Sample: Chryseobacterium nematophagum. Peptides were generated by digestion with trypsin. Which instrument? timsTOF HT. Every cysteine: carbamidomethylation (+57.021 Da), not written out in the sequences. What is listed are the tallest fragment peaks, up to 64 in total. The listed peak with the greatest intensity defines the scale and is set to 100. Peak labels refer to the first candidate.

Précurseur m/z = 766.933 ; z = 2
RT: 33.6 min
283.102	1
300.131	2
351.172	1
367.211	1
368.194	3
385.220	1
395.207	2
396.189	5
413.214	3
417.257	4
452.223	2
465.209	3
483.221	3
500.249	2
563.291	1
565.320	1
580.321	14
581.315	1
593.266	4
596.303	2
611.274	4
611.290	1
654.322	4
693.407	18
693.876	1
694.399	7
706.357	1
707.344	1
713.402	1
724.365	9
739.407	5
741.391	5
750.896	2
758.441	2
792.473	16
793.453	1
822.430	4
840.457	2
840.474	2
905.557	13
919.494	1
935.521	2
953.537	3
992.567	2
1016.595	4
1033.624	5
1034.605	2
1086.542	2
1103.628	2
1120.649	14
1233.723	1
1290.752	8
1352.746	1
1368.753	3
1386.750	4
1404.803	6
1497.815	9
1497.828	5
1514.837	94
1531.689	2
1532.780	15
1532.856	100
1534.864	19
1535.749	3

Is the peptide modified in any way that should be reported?
No.

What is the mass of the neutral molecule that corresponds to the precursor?
It is 1531.851 Da, since (m/z − 1.00728) × 2 gives that value.

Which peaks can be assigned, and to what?
y3 at 417.257 | y4 at 580.321 | y5 at 693.407 | y6 at 792.473 | y7 at 905.557 | y8 at 1033.624 | y9 at 1120.649 | y10 at 1233.723 | y11 at 1290.752 | y12 at 1404.803 | b3 at 300.131 | b4 at 413.214 | b5 at 500.249 | b7 at 741.391 | b8 at 840.457 | b9 at 953.537 | b12 at 1386.750 | b12++ at 693.876 | y4-NH3 at 563.291 | y8-NH3 at 1016.595 | y9-NH3 at 1103.628 | y12-NH3++ at 694.399 | b3-NH3 at 283.102 | b4-H2O at 395.207 | b4-NH3 at 396.189 | b5-NH3 at 483.221 | b6-NH3 at 611.274 | b7-NH3 at 724.365 | b9-H2O at 935.521 | b12-H2O at 1368.753 | a4 at 385.220 | precursor at 1532.856

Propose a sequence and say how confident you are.
1. QNGLSQLVIYNRK | firm

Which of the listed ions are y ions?
y3, y4, y5, y6, y7, y8, y9, y10, y11 and y12.

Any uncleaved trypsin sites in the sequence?
The chain stayed uncut after R12, which makes 1.

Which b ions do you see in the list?
b3, b4, b5, b7, b8, b9 and b12.